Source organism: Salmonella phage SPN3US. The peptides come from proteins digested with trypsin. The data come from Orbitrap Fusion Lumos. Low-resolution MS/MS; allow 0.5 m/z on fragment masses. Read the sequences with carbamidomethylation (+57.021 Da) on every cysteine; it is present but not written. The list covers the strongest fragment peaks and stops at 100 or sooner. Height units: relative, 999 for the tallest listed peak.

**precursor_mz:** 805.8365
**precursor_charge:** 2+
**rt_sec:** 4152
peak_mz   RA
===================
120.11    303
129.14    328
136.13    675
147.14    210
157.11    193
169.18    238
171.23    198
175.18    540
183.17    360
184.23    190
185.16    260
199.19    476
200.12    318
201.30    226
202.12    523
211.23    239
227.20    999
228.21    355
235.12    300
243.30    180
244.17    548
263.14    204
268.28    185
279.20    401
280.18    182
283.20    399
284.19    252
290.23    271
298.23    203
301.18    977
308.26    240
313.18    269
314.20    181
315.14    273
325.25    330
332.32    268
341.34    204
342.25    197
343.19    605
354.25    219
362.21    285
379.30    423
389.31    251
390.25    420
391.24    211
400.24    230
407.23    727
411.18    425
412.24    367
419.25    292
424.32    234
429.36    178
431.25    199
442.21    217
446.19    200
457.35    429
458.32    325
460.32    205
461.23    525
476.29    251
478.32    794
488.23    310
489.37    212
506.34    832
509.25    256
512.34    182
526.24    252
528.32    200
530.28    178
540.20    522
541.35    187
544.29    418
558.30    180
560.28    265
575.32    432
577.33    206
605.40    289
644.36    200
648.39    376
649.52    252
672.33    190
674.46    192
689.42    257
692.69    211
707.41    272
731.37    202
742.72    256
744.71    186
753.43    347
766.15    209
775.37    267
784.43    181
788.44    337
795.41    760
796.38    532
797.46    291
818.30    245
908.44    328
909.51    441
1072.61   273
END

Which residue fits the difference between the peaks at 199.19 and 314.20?
The gap amounts to 115.01; the matching residue is aspartate (D) at residue mass 115.03.

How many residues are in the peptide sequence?
13 residues long.

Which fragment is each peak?
120.11 F immonium, 136.13 Y immonium, 171.23 a2, 175.18 y1, 199.19 b2, 290.23 y2, 314.20 b3, 411.18 b4, 419.25 y3, 512.34 a5, 540.20 b5, 541.35 b5 13C, 648.39 y5, 795.41 y6, 908.44 y7

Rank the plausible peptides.
(-17.03)-QSDPEYIFNDEDR, very high

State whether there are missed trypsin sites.
Missed sites: 0.

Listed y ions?
y1, y2, y3, y5, y6 and y7.

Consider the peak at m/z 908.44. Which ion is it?
For m/z 908.44, the assignment is y7: the last 7 residues (IFNDEDR), charge 1+.